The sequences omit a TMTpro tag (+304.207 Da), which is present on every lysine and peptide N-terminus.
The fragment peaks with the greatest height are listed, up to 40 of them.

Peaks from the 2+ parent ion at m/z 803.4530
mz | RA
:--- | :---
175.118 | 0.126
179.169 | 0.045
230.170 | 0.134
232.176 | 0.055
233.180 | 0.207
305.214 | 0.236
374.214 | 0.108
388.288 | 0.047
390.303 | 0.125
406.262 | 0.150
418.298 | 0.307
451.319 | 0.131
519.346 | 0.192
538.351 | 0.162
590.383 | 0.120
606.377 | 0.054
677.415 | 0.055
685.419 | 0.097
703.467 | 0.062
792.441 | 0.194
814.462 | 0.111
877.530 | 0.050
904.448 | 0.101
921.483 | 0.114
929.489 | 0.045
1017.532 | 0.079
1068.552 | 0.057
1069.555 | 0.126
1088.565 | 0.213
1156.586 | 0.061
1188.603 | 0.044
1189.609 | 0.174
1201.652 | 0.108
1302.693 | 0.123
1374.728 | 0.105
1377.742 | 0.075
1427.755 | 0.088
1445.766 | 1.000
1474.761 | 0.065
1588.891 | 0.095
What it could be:
* LGSTEEFSK (prob. 0.99)
Molecular formula: C59[13C]14H118N12[15N]4O23
Calculated monoisotopic mass: 1604.8907 Da
Explained intensity: 29%
Bond coverage: 5 of 8
Organism: Mus musculus
Fragment matches:
305.214 whole tag
390.303 a1
418.298 b1
451.319 y1
538.351 y2
685.419 y3
792.441 b5
814.462 y4
921.483 b6
1068.552 b7
1188.603 y8

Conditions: The sample derives from Mus musculus. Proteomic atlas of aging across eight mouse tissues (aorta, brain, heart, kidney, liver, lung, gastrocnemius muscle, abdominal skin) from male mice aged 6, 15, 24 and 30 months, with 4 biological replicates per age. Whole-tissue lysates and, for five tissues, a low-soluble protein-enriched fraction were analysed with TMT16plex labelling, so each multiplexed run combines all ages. Experimental condition: strain: C57BL/6J; genotype: wild type; mixed in run: ages 6, 15, 24 and 30 months. The sample was digested using trypsin. MS/MS acquired on Orbitrap Fusion Lumos.